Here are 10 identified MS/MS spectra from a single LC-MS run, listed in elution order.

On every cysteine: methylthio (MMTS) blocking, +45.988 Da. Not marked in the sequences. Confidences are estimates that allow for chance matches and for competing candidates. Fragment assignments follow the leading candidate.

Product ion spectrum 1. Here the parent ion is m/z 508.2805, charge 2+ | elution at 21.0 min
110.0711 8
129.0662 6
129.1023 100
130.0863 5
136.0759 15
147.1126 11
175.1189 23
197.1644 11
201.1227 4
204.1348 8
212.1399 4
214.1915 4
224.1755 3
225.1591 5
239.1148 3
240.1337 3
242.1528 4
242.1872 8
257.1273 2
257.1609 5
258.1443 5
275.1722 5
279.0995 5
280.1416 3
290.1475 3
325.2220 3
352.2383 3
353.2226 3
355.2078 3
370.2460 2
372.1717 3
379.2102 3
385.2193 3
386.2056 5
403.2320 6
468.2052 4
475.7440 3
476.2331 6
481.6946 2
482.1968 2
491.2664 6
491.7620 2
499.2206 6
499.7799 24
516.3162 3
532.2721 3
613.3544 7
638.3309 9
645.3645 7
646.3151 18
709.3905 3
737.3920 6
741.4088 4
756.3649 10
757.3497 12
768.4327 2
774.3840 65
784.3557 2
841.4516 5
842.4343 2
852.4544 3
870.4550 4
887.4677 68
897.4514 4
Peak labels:
y1 +R	175.1189
y2 +D	290.1475
y3 +I	403.2320
y4 +E	532.2721
y5 +N	646.3151
y6 +Q	774.3840
y7 +L	887.4677
b2 +KL	242.1872
b3 +Q	370.2460
b7	841.4516
y3-H2O	385.2193
y3-NH3	386.2056
y6-H2O	756.3649
y6-NH3	757.3497
b2-H2O	224.1755
b2-NH3	225.1591
b3-H2O	352.2383
b3-NH3	353.2226
b6-NH3	709.3905
a2	214.1915
int. LQ	242.1528
Assignment: KLQNEIDR
Conf.: confident, 99%
Modifications: none; Precursor mass error: +0.6 ppm; Matched intensity: 44%; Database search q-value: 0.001; Observed mass: 1014.546 Da

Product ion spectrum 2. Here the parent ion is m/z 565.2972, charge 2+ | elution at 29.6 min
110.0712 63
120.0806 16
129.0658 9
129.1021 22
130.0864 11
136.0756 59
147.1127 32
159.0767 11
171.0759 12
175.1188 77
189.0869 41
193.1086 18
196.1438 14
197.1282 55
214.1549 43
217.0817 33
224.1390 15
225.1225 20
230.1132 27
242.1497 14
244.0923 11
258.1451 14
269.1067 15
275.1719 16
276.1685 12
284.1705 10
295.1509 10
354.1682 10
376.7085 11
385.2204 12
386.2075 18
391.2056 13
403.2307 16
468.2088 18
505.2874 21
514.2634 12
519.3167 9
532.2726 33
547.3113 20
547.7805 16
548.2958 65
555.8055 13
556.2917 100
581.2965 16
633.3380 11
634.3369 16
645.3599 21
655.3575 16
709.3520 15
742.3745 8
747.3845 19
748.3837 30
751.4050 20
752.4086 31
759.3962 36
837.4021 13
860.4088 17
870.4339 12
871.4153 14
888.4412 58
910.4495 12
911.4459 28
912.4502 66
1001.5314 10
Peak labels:
y1 +K	147.1127
y2 +Q	275.1719
y3 +Q	403.2307
y4 +E	532.2726
y5 +L	645.3599
y6 +N	759.3962
y7 +E	888.4412
y8 +L	1001.5314
b2 +QL	242.1497
y1-H2O	129.1021
y1-NH3	130.0864
y2-NH3	258.1451
y3-H2O	385.2204
y3-NH3	386.2075
y4-H2O	514.2634
y6-NH3	742.3745
y7-H2O	870.4339
y7-NH3	871.4153
b2-H2O	224.1390
b2-NH3	225.1225
b3-NH3	354.1682
b4-NH3	468.2088
b5-NH3	581.2965
b6-H2O	709.3520
b7-H2O	837.4021
a2	214.1549
parent-H2O^2	556.2917
Assignment: QLENLEQQK
Conf.: confident, 99%
Modifications: none; Precursor mass error: +2.1 ppm; Matched intensity: 40%; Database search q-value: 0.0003; Observed mass: 1128.580 Da

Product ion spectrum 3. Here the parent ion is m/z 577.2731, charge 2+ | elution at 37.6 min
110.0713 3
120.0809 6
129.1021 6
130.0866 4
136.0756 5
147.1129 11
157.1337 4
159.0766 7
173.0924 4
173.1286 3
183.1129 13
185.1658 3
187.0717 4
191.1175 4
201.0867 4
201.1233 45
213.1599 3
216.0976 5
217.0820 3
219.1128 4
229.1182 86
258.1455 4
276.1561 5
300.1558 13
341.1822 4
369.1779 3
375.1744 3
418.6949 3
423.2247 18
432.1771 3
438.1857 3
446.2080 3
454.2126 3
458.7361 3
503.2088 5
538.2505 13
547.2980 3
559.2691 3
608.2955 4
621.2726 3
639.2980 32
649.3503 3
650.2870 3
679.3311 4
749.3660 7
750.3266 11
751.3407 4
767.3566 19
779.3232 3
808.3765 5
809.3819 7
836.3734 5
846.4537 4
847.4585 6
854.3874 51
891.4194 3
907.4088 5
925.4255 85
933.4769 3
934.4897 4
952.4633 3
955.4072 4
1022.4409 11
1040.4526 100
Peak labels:
y1 +K	147.1129
y2 +E	276.1561
y3 +F	423.2247
y4 +D	538.2505
y5 +T	639.2980
y6 +Q	767.3566
y7 +S	854.3874
y8 +A	925.4255
y9 +D	1040.4526
b2 +ID	229.1182
b3 +A	300.1558
y1-H2O	129.1021
y1-NH3	130.0866
y2-H2O	258.1455
y6-NH3	750.3266
y6-H2O^2	375.1744
y7-H2O	836.3734
y7-H2O^2	418.6949
y8-H2O	907.4088
y8-H2O^2	454.2126
y9-H2O	1022.4409
b4-H2O	369.1779
a2	201.1233
int. AS	159.0766
int. DA	187.0717
int. SQ	216.0976
int. TD	217.0820
F immonium	120.0809
Assignment: IDASQTDFEK
Conf.: confident, 99%
Modifications: none; Precursor mass error: +1.5 ppm; Matched intensity: 79%; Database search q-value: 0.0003; Observed mass: 1152.532 Da

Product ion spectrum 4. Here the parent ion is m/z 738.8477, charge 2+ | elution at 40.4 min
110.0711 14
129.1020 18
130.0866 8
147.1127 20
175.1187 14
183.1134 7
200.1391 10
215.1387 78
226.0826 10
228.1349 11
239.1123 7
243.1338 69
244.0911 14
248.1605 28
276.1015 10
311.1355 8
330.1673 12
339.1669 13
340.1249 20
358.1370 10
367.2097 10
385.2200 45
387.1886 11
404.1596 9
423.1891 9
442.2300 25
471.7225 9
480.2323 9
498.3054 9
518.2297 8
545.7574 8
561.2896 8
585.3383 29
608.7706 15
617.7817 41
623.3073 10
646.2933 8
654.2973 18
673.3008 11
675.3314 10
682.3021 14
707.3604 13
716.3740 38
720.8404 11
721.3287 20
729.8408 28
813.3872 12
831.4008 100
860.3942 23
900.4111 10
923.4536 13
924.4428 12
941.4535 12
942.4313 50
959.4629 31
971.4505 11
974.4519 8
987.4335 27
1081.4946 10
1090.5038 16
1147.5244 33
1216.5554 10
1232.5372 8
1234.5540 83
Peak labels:
y1 +K	147.1127
y5	561.2896
y8 +PDS	860.3942
y9 +N	974.4519
b2 +QV	228.1349
y1-H2O	129.1020
y1-NH3	130.0866
y11-NH3	1232.5372
b3-NH3	339.1669
a2	200.1391
parent-H2O^2	729.8408
Assignment: QVQFNPDSPETSK
Conf.: probable, 90%
Modifications: none; Precursor mass error: -5.7 ppm; Matched intensity: 12%; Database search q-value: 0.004; Observed mass: 1475.681 Da

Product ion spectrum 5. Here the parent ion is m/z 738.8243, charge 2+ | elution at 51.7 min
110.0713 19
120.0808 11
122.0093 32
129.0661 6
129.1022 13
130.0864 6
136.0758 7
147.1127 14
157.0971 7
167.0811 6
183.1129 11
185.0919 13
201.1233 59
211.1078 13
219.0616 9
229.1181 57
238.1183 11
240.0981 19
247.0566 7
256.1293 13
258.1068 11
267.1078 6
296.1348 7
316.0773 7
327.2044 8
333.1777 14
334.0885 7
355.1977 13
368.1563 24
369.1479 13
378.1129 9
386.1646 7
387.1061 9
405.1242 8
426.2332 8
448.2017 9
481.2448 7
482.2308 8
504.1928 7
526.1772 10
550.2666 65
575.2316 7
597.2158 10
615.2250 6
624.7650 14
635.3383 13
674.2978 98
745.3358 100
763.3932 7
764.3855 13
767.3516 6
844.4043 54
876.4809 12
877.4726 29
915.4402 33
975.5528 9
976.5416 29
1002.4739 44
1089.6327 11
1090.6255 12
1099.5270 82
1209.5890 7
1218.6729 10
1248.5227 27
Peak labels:
y1 +K	147.1127
y3 +GE	333.1777
y4 +D	448.2017
y6 +PE	674.2978
y7 +A	745.3358
y8 +V	844.4043
y9 +A	915.4402
y10 +S	1002.4739
y11 +P	1099.5270
y11^2	550.2666
y12 +C	1248.5227
y12^2	624.7650
b2 +EV	229.1181
b3 +C	378.1129
y1-H2O	129.1022
y1-NH3	130.0864
b2-H2O	211.1078
b6-H2O	615.2250
a2	201.1233
int. PS-CO	157.0971
int. PS-H2O	167.0811
int. PS	185.0919
int. CP-CO	219.0616
int. PSA-H2O	238.1183
int. CP	247.0566
int. PSA	256.1293
int. CPS-H2O	316.0773
int. CPS	334.0885
int. PSAV	355.1977
int. CPSA	405.1242
int. PSAVA	426.2332
Assignment: EVCPSAVAPEDGEK
Conf.: confident, 99%
Modifications: only the fixed ones; Precursor mass error: +4.6 ppm; Matched intensity: 67%; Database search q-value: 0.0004; Observed mass: 1475.634 Da

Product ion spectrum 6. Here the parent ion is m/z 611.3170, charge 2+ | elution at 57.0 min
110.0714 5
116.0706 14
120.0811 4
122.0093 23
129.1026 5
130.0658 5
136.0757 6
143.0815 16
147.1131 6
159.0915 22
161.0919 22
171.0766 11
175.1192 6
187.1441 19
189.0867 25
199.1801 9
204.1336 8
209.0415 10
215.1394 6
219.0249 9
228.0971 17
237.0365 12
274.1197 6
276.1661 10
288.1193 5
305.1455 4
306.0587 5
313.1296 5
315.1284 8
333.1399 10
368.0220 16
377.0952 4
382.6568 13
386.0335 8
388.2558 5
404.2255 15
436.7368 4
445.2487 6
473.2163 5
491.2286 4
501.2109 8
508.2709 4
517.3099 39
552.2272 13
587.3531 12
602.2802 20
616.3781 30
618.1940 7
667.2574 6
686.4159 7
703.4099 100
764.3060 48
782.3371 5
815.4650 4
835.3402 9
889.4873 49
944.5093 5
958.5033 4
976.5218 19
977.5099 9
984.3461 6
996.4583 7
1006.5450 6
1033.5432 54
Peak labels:
y1 +R	175.1192
y2 +T	276.1661
y3 +Q	404.2255
y4 +L	517.3099
y5 +V	616.3781
y6 +S	703.4099
y7 +W	889.4873
y7^2	445.2487
y8 +S	976.5218
y9 +G	1033.5432
b2 +ST	189.0867
b4 +GS	333.1399
y7-NH3^2	436.7368
y8-H2O	958.5033
y9-H2O^2	508.2709
b2-H2O	171.0766
b3-H2O	228.0971
b4-H2O	315.1284
b5-H2O	501.2109
a2	161.0919
a4	305.1455
int. SW	274.1197
W immonium	159.0915
Assignment: STGSWSVLQTR
Conf.: confident, 99%
Modifications: none; Precursor mass error: +3.7 ppm; Matched intensity: 55%; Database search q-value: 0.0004; Observed mass: 1220.619 Da
Probably co-isolated: QCEEVAQALGK [z=2] - y1 147.1131, y2 204.1336, y4 388.2558, y6 587.3531, y7 686.4159, y8 815.4650, y9 944.5093

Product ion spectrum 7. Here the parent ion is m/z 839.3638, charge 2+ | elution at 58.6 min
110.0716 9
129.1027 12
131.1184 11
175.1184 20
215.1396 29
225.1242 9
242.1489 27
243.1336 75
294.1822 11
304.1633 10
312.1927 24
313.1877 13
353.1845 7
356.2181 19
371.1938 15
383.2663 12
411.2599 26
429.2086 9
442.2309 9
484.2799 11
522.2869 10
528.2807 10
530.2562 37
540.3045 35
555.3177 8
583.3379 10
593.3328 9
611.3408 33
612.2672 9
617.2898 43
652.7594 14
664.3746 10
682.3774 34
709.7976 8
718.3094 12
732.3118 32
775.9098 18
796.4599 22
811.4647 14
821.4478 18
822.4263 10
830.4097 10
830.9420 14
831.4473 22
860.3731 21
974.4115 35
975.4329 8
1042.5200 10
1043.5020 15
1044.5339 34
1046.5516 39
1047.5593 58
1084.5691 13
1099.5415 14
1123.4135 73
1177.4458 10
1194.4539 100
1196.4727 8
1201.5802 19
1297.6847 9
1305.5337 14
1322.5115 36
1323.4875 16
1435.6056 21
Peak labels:
y1 +R	175.1184
y2 +E	304.1633
y4 +PE	530.2562
y5 +S	617.2898
y6 +D	732.3118
y7 +Q	860.3731
y8 +N	974.4115
y9 +C	1123.4135
y10 +A	1194.4539
y11 +Q	1322.5115
y12 +L	1435.6056
y12^2	718.3094
b2 +IE	243.1336
b3 +L	356.2181
b4 +Q	484.2799
b5 +A	555.3177
y10-NH3	1177.4458
y11-H2O^2	652.7594
y12-NH3^2	709.7976
b2-H2O	225.1242
a2	215.1396
int. LQ	242.1489
int. LQA	313.1877
int. ELQ-H2O	353.1845
int. ELQ	371.1938
int. ELQA	442.2309
Assignment: IELQACNQDSPEER
Conf.: confident, 99%
Modifications: only the fixed ones; Precursor mass error: -0.2 ppm; Matched intensity: 51%; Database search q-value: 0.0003; Observed mass: 1676.713 Da

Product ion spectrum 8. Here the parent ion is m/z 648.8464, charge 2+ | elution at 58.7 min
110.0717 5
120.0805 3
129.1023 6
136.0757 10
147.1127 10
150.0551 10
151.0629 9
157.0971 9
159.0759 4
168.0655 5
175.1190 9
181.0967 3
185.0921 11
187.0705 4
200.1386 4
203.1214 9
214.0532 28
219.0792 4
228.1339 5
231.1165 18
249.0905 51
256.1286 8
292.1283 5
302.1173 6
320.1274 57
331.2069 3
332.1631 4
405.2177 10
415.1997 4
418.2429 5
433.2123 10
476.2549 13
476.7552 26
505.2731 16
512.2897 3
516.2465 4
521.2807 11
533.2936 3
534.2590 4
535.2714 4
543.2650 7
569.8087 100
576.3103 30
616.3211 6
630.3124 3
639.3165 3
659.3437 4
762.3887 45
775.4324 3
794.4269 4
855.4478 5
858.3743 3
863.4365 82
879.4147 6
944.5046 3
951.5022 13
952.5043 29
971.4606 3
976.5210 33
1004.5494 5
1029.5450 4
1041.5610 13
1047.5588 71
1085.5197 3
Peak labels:
y1 +K	147.1127
y10	944.5046
y11 +P	1041.5610
y11^2	521.2807
y12^2 +P	569.8087
b2 +SA	159.0759
b3 +P	256.1286
y1-H2O	129.1023
a3	228.1339
Assignment: SAPPGDGAAEALLK
Conf.: probable, 90%
Modifications: none; Precursor mass error: +4.7 ppm; Matched intensity: 18%; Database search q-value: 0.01; Observed mass: 1295.678 Da
Probably co-isolated: TM[Oxidation]ALTWASSGVR [z=2] - y1 175.1190, b2 249.0905, b3 320.1274, y3 331.2069, y4 418.2429, b4 433.2123, y5 505.2731, b5 534.2590, y6 576.3103, y7 762.3887, y8 863.4365, y9 976.5210, y10 1047.5588

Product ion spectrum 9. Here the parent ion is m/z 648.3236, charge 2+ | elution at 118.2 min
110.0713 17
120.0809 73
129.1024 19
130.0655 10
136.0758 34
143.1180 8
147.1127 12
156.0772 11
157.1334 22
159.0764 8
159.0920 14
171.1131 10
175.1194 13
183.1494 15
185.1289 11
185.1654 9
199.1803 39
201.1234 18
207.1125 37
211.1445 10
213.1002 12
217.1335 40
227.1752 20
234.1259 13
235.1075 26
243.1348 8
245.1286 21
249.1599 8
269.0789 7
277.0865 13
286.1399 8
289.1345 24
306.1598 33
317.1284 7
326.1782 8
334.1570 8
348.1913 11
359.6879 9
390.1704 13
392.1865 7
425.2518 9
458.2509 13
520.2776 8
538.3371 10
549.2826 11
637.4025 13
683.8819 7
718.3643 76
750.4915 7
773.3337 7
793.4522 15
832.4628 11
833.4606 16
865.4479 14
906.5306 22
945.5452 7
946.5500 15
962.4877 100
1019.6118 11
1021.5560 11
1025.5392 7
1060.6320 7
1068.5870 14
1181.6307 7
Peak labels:
y1 +R	175.1194
y3 +PW	458.2509
y5 +PY	718.3643
y5^2	359.6879
y6 +F	865.4479
y7 +P	962.4877
b2 +WF	334.1570
a2	306.1598
F immonium	120.0809
Y immonium	136.0758
W immonium	159.0920
Assignment: WFPFPYPWR
Conf.: confident, 98%
Modifications: none; Precursor mass error: +3.0 ppm; Matched intensity: 35%; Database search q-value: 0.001; Observed mass: 1294.633 Da

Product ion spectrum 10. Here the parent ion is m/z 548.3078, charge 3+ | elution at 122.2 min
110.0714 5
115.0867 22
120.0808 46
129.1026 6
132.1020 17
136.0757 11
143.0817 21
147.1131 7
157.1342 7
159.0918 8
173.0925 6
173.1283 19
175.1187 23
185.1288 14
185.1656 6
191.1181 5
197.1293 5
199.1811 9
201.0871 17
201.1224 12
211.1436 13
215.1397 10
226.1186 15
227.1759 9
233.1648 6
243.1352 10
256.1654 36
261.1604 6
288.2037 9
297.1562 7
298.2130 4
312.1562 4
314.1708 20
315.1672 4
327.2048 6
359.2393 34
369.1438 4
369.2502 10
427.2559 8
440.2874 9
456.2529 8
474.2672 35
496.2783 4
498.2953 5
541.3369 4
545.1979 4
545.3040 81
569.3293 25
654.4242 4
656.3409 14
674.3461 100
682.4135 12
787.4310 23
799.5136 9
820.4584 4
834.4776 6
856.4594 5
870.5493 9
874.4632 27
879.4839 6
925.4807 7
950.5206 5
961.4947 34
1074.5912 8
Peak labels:
y1 +R	175.1187
y2 +L	288.2037
y3 +A	359.2393
y4 +D	474.2672
y5 +A	545.3040
y6 +E	674.3461
y7 +L	787.4310
y8 +S	874.4632
y9 +S	961.4947
b2 +AA	143.0817
b3 +L	256.1654
b4 +L	369.2502
b5 +A	440.2874
b6 +E	569.3293
b7 +L	682.4135
y4-H2O	456.2529
y6-H2O	656.3409
y8-H2O	856.4594
a2	115.0867
a6	541.3369
int. AL-CO	157.1342
int. AE-CO	173.0925
int. LS-CO	173.1283
int. AL	185.1288
int. LL-CO	199.1811
int. AE	201.0871
int. LS	201.1224
int. EL-CO	215.1397
int. LL	227.1759
int. EL	243.1352
int. ALL	298.2130
int. LAE	314.1708
int. LLAE	427.2559
Assignment: AALLAELSSLEADALR
Conf.: confident, 99%
Modifications: none; Precursor mass error: +4.8 ppm; Matched intensity: 73%; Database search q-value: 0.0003; Observed mass: 1641.902 Da

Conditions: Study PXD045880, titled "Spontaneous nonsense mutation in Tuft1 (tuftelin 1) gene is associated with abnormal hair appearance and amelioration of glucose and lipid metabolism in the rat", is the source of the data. This one is from Rattus norvegicus. Experimental condition: strain: BXH6 recombinant inbred; material: liver; genotype: wild type. The protease here was trypsin. Instrument = Orbitrap Exploris 480; fragmentation = HCD.